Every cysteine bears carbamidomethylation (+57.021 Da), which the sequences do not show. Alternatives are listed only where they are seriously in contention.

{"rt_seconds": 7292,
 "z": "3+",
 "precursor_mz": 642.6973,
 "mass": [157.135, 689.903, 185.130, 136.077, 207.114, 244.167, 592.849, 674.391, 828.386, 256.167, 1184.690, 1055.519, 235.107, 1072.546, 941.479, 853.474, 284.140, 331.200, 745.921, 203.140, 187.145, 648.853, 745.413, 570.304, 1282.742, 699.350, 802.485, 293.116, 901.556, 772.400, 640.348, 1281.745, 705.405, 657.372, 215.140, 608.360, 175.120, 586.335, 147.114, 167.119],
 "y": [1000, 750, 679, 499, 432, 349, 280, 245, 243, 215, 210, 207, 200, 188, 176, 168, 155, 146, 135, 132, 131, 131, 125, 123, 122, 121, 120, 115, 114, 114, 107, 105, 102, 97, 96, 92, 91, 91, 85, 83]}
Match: AIAYEPPPWVKPFVSPK 90%
Elemental formula: C96H140N20O22
Calculated mass: 1925.0451 Da
Cleavages seen: 11 of 16
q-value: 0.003
Measured neutral mass: 1925.070 Da
Specificity: one end was not made by the enzyme
Residues whose order the peaks leave open: A1-I2, Y4-E5, P8-W9, P12-V14
Fragment annotation:
a2 157.135
y12^2 689.903
b2 185.130
immonium Y 136.077
internal AY-CO 207.114
y2 244.167
y10^2 592.849
y6 674.391
b3 256.167
y10 1184.690
internal AY 235.107
internal PW 284.140
y3 331.200
y13-H2O^2 M+1 745.921
y13-H2O^2 745.413
y11 M+1 1282.742
y7 802.485
internal YE 293.116
y8 901.556
y11 1281.745
internal PPWVK 608.360
y1 147.114
b2-H2O 167.119

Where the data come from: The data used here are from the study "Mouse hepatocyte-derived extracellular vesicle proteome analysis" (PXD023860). Sample from Mus musculus. Study of the proteome of extracellular vesicles released by wild-type mouse AML12 hepatocytes, examining fibronectin (FN1) as an EV constituent. EVs were purified from serum-free conditioned medium by differential ultracentrifugation and analysed by shotgun proteomics; no comparison groups are present in the deposited runs. Conditions of this sample: strain: AML12; material: extracellular vesicles from hepatocyte conditioned medium; genotype: wild type; medium: serum-free medium; time: 48 h conditioning; extract: ultracentrifugation EV pellet. Protease for the digest: trypsin. The instrument was Q Exactive.